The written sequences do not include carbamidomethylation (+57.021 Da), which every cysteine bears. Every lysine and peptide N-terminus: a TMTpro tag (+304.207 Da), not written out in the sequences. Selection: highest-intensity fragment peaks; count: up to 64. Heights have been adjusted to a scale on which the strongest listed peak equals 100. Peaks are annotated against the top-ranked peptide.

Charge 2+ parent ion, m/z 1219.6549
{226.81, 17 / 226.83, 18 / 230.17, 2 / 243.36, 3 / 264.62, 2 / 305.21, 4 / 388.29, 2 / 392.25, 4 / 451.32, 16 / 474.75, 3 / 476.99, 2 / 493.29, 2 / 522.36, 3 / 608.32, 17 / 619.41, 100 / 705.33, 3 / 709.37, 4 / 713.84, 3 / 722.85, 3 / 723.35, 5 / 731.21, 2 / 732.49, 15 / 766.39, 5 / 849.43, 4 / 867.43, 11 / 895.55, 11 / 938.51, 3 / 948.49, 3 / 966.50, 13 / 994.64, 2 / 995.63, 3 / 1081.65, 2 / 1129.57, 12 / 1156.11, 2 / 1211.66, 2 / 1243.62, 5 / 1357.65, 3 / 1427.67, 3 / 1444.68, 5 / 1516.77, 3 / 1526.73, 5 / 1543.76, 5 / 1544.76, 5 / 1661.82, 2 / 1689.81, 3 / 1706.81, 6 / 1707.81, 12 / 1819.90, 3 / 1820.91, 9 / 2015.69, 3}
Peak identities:
y1 +K	451.32
y2 +A	522.36
y3 +P	619.41
y4 +I	732.49
y5 +Y	895.55
y7 +SV	1081.65
b1 +S	392.25
b2 +T	493.29
b3 +D	608.32
b4 +T	709.37
b5 +G	766.39
b6 +T	867.43
b7 +V	966.50
b8 +Y	1129.57
b9 +N	1243.62
b10 +N	1357.65
b11 +S	1444.68
b12 +V	1543.76
b13 +Y	1706.81
b14 +I	1819.90
b6-H2O	849.43
b7-H2O	948.49
b11-NH3	1427.67
b12-NH3	1526.73
b13-NH3	1689.81
a7	938.51
tag ion	305.21
b12 13C	1544.76
b13 13C	1707.81
Ranking:
1. STDTGTVYNNSVYIPAK	very high
Modified residues: only the fixed ones; Chemical formula: C96[13C]14H174N22[15N]4O35; Theoretical neutral mass: 2437.2986 Da; Precursor error: -1.4 ppm; Intensity explained: 75%; Bonds covered: 16 of 16; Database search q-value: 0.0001; Organism: Bdellovibrio bacteriovorus; Precursor neutral mass: 2437.295 Da; Order not shown by the fragments: none

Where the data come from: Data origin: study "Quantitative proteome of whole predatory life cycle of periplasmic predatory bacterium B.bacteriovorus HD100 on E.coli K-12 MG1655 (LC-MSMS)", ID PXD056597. The sample was sourced from Bdellovibrio bacteriovorus HD100. Sample details: strain: HD100 and K-12 MG1655; material: cell pellet; genotype: wild type; medium: Ca/HEPES buffer. Proteins were cut into peptides with trypsin. Spectra were acquired on Orbitrap Fusion Lumos.